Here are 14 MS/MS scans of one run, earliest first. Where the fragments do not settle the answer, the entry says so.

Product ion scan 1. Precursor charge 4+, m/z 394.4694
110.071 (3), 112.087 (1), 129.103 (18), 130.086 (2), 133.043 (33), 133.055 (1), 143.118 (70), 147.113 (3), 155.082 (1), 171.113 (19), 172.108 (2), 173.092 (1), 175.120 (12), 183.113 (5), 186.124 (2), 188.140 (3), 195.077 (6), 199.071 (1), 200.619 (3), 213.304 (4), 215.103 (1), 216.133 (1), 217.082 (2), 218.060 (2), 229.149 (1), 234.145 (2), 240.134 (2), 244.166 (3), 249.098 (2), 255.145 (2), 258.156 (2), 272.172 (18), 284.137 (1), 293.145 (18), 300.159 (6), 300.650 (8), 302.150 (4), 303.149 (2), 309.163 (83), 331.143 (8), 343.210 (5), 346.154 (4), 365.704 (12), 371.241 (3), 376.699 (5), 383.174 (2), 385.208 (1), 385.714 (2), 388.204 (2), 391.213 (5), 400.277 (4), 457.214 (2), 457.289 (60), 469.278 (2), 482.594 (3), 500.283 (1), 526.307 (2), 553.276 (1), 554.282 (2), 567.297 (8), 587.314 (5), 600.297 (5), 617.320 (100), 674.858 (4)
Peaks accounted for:
* 175.120 = y1
* 343.210 = y3
* 172.108 = y3^2+
* 567.297 = y10^2+
* 674.858 = y12^2+
* 482.594 = y13^3+
* 110.071 = imm(H)
* 112.087 = imm(R-NH3)
Best candidate: KPSKPSRPDTHPAR selected as M+1 (0.35)

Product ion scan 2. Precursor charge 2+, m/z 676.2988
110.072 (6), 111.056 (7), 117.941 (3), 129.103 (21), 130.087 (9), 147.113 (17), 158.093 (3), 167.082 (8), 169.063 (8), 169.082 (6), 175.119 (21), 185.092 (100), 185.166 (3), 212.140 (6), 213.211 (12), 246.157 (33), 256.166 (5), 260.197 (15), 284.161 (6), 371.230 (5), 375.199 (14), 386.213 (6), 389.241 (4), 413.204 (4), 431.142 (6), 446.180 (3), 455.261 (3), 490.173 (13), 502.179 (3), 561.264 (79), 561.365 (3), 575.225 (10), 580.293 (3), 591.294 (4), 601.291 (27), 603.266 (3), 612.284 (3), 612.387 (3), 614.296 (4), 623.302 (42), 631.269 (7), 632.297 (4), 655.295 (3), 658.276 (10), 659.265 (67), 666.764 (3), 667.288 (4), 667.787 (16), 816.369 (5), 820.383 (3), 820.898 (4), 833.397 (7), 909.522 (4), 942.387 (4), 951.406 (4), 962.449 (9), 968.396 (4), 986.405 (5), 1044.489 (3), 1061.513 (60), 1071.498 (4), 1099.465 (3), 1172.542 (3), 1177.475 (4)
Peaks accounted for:
* 175.119 = y1
* 561.264 = y4
* 820.383 = y7
* 951.406 = y8
* 603.266 = b5
* 1177.475 = b10
* 158.093 = y1-NH3
* 667.288 = parent-H2O^2+
* 667.787 = parent-NH3^2+
Best candidate: RDEMASTEQER (0.95)
Mass error: -0.3 ppm
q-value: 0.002

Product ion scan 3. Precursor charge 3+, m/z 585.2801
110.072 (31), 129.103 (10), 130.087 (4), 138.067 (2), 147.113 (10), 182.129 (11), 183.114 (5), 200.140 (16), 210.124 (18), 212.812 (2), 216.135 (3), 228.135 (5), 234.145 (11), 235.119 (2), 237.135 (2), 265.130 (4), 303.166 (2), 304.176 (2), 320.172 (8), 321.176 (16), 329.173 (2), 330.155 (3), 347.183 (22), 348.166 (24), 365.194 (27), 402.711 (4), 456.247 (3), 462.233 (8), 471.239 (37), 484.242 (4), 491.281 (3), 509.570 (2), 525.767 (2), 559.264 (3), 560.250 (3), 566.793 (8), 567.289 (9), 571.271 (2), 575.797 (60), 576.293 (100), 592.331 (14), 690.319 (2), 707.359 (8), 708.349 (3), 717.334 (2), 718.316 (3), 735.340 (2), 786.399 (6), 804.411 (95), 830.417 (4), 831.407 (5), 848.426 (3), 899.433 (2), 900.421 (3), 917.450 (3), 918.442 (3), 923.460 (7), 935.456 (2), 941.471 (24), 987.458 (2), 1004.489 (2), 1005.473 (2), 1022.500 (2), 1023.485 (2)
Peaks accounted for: -
Best candidate: no reliable match

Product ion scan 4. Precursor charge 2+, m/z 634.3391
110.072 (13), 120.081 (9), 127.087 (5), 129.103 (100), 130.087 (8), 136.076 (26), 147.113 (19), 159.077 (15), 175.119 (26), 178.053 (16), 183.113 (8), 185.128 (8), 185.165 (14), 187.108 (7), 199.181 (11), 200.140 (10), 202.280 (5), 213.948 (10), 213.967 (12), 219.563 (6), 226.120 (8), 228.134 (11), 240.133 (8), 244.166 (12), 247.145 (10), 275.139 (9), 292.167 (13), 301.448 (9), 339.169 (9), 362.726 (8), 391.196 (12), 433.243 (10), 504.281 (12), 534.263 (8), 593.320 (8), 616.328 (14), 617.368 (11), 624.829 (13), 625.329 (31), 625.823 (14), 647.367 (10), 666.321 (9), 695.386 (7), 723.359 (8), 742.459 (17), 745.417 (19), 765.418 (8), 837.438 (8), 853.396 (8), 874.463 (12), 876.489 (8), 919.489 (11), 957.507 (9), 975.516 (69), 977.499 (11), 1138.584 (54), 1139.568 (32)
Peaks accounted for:
* 175.119 = y1
* 391.196 = y3
* 504.281 = y4
* 617.368 = y5
* 745.417 = y6
* 874.463 = y7
* 975.516 = y8
* 1138.584 = y9
* 292.167 = b2
* 876.489 = b7
* 957.507 = y8-H2O
* 275.139 = b2-NH3
* 624.829 = parent-H2O^2+
* 625.329 = parent-NH3^2+
* 136.076 = imm(Y)
Best candidate: KYTEQLISER selected as M+1 (0.99)
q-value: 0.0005

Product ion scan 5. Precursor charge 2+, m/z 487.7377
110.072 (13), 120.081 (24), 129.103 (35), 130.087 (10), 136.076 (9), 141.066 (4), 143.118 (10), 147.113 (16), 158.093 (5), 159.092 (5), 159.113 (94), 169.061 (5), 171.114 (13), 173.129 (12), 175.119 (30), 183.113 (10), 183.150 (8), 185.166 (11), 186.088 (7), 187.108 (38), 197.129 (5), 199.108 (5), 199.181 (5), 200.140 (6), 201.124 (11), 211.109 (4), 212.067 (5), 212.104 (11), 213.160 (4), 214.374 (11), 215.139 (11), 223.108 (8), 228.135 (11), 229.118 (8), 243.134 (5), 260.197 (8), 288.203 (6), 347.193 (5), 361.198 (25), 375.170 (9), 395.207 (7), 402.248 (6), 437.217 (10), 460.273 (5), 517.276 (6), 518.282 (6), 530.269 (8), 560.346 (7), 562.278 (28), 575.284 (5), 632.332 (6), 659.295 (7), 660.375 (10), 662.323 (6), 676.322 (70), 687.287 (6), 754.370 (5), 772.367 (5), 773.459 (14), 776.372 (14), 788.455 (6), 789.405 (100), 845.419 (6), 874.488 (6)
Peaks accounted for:
* 175.119 = y1
* 361.198 = y2
* 575.284 = y4
* 662.323 = y5
* 776.372 = y6
* 437.217 = y7^2+
* 199.108 = b2
* 158.093 = y1-NH3
* 171.114 = a2
* 159.092 = imm(W)
Best candidate: TPNSVDWR (0.90)
Mass error: -0.9 ppm
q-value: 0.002

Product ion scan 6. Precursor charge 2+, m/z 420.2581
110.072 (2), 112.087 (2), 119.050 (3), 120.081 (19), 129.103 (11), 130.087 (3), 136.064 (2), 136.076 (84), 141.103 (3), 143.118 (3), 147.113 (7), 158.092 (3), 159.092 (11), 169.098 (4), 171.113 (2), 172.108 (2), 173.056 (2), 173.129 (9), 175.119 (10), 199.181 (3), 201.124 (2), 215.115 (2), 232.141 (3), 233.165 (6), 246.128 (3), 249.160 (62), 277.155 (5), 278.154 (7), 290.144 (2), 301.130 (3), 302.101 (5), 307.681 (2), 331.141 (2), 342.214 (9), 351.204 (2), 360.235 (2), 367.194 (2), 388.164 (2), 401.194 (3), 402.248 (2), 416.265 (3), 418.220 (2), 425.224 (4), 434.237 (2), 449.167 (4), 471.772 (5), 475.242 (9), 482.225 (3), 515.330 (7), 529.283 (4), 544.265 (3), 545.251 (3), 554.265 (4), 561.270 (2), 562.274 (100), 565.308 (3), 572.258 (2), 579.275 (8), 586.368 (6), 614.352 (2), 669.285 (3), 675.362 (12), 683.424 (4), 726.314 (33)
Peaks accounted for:
* 175.119 = y1
* 416.265 = y4
* 515.330 = y5
* 586.368 = y6
* 683.424 = y7
* 342.214 = y7^2+
* 158.092 = y1-NH3
* 129.103 = a2
* 112.087 = imm(R-NH3)
Best candidate: GVPAVGALR (0.85)
Mass error: -1.0 ppm
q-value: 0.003

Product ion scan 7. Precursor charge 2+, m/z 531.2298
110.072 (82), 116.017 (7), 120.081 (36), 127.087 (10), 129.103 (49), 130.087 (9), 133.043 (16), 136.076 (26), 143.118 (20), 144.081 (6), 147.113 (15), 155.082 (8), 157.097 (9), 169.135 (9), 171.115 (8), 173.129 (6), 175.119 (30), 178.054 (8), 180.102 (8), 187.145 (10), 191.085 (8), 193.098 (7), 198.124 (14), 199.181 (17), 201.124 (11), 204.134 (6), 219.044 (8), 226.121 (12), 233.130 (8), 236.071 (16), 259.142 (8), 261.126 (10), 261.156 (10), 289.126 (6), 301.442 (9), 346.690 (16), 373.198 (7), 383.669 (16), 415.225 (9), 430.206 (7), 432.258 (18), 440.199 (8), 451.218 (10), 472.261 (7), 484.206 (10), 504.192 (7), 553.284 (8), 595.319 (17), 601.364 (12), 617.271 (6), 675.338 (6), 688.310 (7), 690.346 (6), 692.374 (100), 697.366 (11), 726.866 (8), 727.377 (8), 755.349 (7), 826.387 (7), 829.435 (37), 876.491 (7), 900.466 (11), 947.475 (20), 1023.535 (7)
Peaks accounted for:
* 236.071 = y2
* 755.349 = b5
* 826.387 = b6
* 133.043 = imm(C(cam))
* 136.076 = imm(Y)
Best candidate: KWYYNAC(cam)G (0.35)

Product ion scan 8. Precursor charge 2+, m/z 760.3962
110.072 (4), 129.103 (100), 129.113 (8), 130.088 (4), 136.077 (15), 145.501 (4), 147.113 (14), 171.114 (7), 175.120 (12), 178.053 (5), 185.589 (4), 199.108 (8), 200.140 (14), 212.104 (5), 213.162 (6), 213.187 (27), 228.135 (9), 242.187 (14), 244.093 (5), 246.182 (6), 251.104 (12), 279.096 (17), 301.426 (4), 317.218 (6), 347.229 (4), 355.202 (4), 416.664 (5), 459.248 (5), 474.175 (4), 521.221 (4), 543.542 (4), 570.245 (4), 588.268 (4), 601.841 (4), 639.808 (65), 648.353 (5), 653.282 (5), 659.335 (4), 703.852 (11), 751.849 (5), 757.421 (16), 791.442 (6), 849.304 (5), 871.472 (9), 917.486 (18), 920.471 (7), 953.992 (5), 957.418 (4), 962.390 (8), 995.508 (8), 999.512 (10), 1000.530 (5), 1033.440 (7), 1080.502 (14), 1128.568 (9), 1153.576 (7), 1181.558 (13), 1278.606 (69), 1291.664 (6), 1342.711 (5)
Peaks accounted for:
* 147.113 = y1
* 246.182 = y2
* 317.218 = y3
* 791.442 = y7
* 920.471 = y8
* 1080.502 = y9
* 1181.558 = y10
* 1278.606 = y11
* 639.808 = y11^2+
* 703.852 = y12^2+
* 242.187 = b2
* 129.103 = y1-H2O
* 130.088 = y1-NH3
Best candidate: IKPTC(cam)EETMLAVK (0.99)
Mass error: -0.5 ppm
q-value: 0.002

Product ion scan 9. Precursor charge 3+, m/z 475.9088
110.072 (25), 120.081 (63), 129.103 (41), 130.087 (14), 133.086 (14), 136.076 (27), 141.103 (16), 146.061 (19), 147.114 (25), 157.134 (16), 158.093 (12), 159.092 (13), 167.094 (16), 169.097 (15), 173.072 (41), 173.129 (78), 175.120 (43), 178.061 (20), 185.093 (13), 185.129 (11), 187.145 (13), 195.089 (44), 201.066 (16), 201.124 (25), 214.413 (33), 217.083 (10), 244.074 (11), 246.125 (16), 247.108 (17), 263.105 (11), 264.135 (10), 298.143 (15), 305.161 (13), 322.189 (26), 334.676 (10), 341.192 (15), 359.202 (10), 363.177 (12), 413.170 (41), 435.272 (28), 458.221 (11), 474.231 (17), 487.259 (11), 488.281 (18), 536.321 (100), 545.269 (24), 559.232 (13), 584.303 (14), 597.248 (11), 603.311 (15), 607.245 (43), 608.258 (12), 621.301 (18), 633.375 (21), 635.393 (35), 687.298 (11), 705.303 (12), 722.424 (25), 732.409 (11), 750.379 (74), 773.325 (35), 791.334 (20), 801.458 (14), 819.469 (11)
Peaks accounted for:
* 175.120 = y1
* 322.189 = y2
* 435.272 = y3
* 536.321 = y4
* 635.393 = y5
* 722.424 = y6
* 819.469 = y7
* 195.089 = b2
* 363.177 = b4
* 607.245 = b6
* 791.334 = b8
* 158.093 = y1-NH3
* 305.161 = y2-NH3
* 801.458 = y7-H2O
* 773.325 = b8-H2O
* 167.094 = a2
* 298.143 = internal-PAE
* 413.170 = internal-PAED
* 110.072 = imm(H)
* 120.081 = imm(F)
Best candidate: GHPAEDPSVTLFR (0.99)
Mass error: -0.2 ppm
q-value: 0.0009

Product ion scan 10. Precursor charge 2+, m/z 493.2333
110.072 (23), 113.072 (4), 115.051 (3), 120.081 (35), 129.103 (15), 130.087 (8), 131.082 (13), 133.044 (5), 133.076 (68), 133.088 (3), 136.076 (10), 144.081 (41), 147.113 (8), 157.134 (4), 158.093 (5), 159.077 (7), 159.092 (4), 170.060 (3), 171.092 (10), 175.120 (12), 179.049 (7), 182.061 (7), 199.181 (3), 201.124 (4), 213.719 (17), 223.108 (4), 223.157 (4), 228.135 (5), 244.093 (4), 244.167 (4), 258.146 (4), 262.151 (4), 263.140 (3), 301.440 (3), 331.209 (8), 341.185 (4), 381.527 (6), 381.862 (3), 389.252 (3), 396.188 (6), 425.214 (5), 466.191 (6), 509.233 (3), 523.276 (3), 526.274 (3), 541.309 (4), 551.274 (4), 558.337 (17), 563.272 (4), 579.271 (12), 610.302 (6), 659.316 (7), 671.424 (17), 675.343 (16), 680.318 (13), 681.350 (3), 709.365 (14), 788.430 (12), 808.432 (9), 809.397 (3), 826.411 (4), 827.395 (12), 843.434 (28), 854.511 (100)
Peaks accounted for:
* 175.120 = y1
* 466.191 = y3
* 579.271 = y4
* 827.395 = y6
* 159.077 = b2
* 680.318 = b6
* 158.093 = y1-NH3
* 131.082 = a2
* 120.081 = imm(F)
* 133.044 = imm(C(cam))
Best candidate: SAFTLC(cam)MR (0.70)

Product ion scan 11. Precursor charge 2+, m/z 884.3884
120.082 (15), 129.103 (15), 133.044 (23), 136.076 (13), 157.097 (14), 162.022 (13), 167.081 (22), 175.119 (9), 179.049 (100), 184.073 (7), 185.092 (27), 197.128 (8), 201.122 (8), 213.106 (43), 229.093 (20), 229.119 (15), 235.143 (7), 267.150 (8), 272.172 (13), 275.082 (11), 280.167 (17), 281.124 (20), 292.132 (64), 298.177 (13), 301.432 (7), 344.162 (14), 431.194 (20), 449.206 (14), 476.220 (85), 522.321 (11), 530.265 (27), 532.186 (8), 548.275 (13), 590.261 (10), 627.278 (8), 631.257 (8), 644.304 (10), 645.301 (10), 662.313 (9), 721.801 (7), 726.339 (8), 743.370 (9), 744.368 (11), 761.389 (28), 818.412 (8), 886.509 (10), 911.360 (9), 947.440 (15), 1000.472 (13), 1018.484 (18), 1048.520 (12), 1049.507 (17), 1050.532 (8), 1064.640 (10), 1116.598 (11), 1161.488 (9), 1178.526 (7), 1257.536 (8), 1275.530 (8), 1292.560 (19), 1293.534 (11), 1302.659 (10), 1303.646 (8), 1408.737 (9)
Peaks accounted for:
* 179.049 = y1
* 292.132 = y2
* 476.220 = y4
* 590.261 = y5
* 185.092 = b2
* 449.206 = b4
* 548.275 = b5
* 662.313 = b6
* 761.389 = b7
* 818.412 = b8
* 947.440 = b9
* 1018.484 = b10
* 1178.526 = b11
* 1292.560 = b12
* 167.081 = b2-H2O
* 431.194 = b4-H2O
* 530.265 = b5-H2O
* 644.304 = b6-H2O
* 743.370 = b7-H2O
* 744.368 = b7-NH3
* 1000.472 = b10-H2O
* 1161.488 = b11-NH3
* 1275.530 = b12-NH3
* 157.097 = a2
* 201.122 = internal-TV
* 275.082 = internal-C(cam)N
* 280.167 = internal-PSL-H2O
* 298.177 = internal-PSL
* 133.044 = imm(C(cam))
* 136.076 = imm(Y)
Best candidate: SPYTVNVGEAC(cam)NPSLC(cam) (0.99)
Mass error: +1.1 ppm
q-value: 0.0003

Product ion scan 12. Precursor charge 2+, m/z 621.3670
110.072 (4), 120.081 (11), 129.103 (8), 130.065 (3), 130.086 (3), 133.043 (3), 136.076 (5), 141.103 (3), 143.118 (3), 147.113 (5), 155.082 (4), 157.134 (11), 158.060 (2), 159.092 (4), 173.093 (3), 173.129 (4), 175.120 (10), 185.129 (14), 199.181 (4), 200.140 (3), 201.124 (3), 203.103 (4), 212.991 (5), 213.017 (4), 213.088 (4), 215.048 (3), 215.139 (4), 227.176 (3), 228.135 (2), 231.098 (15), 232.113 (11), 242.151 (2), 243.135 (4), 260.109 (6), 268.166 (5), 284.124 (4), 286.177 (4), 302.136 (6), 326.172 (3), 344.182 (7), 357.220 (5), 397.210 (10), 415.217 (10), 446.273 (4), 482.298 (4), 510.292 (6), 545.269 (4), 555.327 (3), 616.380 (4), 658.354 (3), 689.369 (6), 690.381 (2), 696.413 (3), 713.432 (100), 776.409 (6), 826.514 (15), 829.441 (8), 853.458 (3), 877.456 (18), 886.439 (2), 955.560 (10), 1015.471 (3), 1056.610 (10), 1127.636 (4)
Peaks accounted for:
* 175.120 = y1
* 616.380 = y5
* 713.432 = y6
* 357.220 = y6^2+
* 826.514 = y7
* 955.560 = y8
* 1056.610 = y9
* 1127.636 = y10
* 185.129 = b2
* 286.177 = b3
* 415.217 = b4
* 268.166 = b3-H2O
* 397.210 = b4-H2O
* 510.292 = b5-H2O
* 157.134 = a2
* 155.082 = internal-AT-H2O
* 173.093 = internal-AT
* 173.129 = internal-SL-CO
* 199.181 = internal-LI-CO
* 201.124 = internal-SL
* 203.103 = internal-TE-CO
* 213.088 = internal-TE-H2O
* 215.139 = internal-EL-CO
* 227.176 = internal-LI
* 231.098 = internal-TE
* 242.151 = internal-IQ
* 243.135 = internal-EL
* 284.124 = internal-ATE-H2O
* 302.136 = internal-ATE
* 326.172 = internal-TEL-H2O
* 344.182 = internal-TEL
Best candidate: LATELPSLIQR selected as M+1 (0.99)
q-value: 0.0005

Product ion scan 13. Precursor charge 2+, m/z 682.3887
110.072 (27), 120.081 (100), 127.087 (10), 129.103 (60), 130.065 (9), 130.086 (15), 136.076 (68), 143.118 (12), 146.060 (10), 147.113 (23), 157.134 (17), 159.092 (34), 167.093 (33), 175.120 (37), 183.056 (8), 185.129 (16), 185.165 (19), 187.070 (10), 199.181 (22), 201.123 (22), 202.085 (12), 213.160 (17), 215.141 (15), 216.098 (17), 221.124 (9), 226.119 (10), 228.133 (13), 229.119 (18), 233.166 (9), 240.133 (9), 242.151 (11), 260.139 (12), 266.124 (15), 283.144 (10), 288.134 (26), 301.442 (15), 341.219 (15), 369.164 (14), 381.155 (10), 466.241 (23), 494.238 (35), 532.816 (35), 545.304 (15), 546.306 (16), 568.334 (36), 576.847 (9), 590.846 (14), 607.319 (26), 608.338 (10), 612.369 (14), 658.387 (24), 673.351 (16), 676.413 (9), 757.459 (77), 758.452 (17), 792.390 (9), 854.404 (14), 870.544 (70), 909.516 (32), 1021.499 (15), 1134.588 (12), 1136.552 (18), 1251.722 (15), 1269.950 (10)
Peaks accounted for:
* 175.120 = y1
* 545.304 = y4
* 658.387 = y5
* 757.459 = y6
* 870.544 = y7
* 532.816 = y8^2+
* 568.334 = y9^2+
* 229.119 = b2
* 494.238 = b4
* 607.319 = b5
* 201.123 = a2
* 466.241 = a4
* 381.155 = internal-DAH(cam)
* 110.072 = imm(H)
Best candidate: LDAH(cam)LVLEQLR (0.75)

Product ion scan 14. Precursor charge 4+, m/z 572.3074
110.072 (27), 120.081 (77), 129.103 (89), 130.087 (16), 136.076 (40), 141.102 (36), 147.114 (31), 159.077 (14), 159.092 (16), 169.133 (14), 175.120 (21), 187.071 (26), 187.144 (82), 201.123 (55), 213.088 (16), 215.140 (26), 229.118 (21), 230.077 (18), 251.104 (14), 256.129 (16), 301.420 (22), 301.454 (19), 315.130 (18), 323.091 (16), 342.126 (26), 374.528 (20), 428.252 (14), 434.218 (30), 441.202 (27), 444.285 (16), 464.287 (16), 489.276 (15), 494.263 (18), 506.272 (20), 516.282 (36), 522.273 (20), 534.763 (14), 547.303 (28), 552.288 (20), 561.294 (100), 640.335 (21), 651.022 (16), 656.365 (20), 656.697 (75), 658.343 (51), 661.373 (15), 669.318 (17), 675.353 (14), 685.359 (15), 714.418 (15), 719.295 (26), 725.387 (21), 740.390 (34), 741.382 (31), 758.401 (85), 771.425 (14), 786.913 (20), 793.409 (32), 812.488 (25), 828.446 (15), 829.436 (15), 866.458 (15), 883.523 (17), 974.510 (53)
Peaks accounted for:
* 147.114 = y1
* 464.287 = y4
* 740.390 = y6
* 974.510 = y8
* 758.401 = y13^2+
* 428.252 = b3
* 658.343 = b5
* 771.425 = b6
* 828.446 = b7
* 516.282 = b13^3+
* 129.103 = y1-H2O
* 130.087 = y1-NH3
* 656.365 = y11-H2O^2+
* 640.335 = b5-H2O
* 534.763 = b9-NH3^2+
* 315.130 = internal-GEQ
* 110.072 = imm(H)
* 120.081 = imm(F)
Best candidate: KE(cam)LTELGEQVKPHFEGIFK (0.20); alternatively K(cam)ELTELGEQVKPHFEGIFK (0.10)
Localization is not certain.

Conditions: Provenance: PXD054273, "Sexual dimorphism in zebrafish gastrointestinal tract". Sample from Danio rerio. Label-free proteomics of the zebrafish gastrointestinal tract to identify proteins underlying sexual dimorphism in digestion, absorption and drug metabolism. The proteins underwent trypsin digestion. Fragment spectra were generated by HCD and measured on Q Exactive HF.